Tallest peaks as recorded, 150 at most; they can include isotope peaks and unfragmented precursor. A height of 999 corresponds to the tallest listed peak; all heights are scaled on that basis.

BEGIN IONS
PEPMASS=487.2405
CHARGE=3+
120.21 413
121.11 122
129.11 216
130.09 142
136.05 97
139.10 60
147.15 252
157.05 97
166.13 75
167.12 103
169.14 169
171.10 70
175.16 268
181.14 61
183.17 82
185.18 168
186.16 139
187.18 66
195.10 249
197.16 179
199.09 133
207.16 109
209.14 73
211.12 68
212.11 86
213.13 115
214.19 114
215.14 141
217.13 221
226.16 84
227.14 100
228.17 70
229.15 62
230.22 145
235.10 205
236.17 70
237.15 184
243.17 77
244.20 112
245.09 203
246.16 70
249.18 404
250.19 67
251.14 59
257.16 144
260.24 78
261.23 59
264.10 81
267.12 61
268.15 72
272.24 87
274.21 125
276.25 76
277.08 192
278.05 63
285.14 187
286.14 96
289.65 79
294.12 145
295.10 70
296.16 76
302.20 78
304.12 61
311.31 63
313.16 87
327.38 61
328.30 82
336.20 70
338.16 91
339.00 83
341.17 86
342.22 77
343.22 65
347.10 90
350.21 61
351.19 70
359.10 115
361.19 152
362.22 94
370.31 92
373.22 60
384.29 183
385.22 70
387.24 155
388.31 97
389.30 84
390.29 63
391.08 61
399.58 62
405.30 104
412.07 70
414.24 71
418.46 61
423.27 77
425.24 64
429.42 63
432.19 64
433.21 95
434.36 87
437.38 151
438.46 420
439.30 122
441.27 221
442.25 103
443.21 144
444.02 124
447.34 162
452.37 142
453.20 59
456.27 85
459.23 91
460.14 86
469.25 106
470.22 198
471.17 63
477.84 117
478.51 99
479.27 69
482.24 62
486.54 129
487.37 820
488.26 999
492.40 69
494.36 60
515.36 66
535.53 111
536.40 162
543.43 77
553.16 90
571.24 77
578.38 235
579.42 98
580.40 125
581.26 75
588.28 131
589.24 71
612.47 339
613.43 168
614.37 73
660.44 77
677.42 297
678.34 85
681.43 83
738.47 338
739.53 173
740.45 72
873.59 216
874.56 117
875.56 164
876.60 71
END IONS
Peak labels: 175.16 (y1+ +R) | 274.21 (y2+ +V) | 387.24 (y3+ +L) | 515.36 (y4+ +Q) | 612.47 (y5+ +P) | 277.08 (b2+ +FE) | 249.18 (a2+) | 438.46 (y11+++ or y8-H3PO4++) | 120.21 (immonium F) | 613.43 (y5+ isotope)
Peptide matches: {"FELPHGS[+79.9663]PQLVR": "confident, 99%"}
Formula: C63H99N18O20P
Neutral mass: 1458.700 Da
Order not fixed by the main ion series: F1-E2, L3-S7

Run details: Sample from Mus musculus. Spectrometer: Orbitrap Fusion Lumos. Fragment tolerance: 0.5 m/z.